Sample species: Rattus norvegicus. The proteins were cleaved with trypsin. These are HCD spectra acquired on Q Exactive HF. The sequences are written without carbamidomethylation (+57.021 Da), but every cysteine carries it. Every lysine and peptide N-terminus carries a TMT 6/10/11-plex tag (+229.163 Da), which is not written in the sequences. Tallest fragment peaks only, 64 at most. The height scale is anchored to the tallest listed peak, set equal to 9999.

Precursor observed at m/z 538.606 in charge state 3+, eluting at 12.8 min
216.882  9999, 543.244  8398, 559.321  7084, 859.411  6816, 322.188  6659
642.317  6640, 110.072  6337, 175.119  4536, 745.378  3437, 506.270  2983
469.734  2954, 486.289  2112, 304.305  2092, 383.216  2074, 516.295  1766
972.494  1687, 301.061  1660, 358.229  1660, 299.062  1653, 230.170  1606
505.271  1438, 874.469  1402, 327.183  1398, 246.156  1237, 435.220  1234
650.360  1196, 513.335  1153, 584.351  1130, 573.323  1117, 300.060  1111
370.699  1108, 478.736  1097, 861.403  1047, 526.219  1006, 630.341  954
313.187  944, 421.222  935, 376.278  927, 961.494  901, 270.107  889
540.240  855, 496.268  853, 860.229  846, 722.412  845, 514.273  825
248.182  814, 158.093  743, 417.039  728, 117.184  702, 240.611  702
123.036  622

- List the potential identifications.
  QQSGDNLVCHAR
Reliability: 0.99

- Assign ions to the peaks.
  imm H 110.072
y1-17 158.093
y1 175.119
tag ion 230.170
y2 246.156
b1 358.229
y3 383.216
y7^2 435.220
b2 486.289
y4-17 526.219
y4 543.244
b3 573.323
b4 630.341
y5 642.317
b5 745.378
b6 859.411
b7 972.494
Likely also present: QASHSESVPISSR/3 at m/z 538.62, with b3 516.295, y5 559.321, y8 874.469, y9 961.494